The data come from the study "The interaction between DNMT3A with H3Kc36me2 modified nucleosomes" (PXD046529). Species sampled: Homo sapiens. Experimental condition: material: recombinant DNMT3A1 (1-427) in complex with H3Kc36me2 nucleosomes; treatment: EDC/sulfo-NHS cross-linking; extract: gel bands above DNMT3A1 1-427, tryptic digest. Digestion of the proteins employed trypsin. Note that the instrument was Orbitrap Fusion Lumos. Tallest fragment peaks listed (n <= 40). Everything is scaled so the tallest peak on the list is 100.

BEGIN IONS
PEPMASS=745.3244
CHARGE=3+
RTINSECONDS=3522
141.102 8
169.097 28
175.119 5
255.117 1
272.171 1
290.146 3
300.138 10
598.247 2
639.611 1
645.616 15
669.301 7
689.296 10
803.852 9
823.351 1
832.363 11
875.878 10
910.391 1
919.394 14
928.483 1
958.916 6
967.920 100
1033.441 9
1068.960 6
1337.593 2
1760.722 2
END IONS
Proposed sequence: PAMPSSGPGDTSSSAAEREEDR [good, 90%]
Mods: none
Molecular formula: C87H140N28O39S
Monoisotopic mass: 2232.9553 Da
Protein: DNA (cytosine-5)-methyltransferase 3A (DNMT3A, Q9Y6K1)
Residues: 2-23
Protein's organism: Homo sapiens
Peak identities:
175.119,y1
290.146,y2
1337.593,y12
669.301,y12^2
803.852,y15^2
832.363,y16^2
875.878,y17^2
919.394,y18^2
967.920,y19^2
645.616,y19^3
1033.441,y20^2
689.296,y20^3
1068.960,y21^2
169.097,b2
300.138,b3
823.351,y16-H2O^2
910.391,y18-H2O^2
958.916,y19-H2O^2
141.102,a2